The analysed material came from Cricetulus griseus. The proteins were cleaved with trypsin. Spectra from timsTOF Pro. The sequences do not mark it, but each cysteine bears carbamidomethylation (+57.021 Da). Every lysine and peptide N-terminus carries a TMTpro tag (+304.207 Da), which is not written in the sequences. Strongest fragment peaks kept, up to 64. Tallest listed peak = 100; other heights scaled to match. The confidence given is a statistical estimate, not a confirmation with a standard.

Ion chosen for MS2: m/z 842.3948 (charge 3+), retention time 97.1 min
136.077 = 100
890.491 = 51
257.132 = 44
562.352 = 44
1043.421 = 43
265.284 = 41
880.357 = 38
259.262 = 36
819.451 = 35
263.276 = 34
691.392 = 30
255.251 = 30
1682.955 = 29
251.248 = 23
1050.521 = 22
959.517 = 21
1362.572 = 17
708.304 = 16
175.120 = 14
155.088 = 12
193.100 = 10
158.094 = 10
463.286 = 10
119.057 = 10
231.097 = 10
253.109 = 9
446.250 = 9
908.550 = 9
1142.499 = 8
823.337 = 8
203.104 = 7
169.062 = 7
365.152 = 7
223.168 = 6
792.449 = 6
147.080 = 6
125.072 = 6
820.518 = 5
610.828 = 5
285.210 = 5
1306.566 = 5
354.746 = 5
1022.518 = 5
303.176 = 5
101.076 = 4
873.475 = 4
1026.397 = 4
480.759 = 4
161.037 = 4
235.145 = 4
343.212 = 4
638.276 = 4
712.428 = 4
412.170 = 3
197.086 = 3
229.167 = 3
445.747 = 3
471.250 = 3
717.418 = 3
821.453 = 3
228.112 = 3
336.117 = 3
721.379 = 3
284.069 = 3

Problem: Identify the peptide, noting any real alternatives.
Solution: {"SAVEQACIGYVYGDSTCGQR": 0.99}

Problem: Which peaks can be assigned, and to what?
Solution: 175.12 y(1), 303.18 y(2), 708.30 y(6), 823.34 y(7), 412.17 y(7)^2, 880.36 y(8), 1043.42 y(9), 1142.50 y(10), 1362.57 y(12), 463.29 b(2), 562.35 b(3), 691.39 b(4), 819.45 b(5), 890.49 b(6), 1050.52 b(7), 158.09 y(1)-NH3, 1026.40 y(9)-NH3, 873.48 b(6)-NH3, 336.12 int(YGD), 136.08 Imm-Y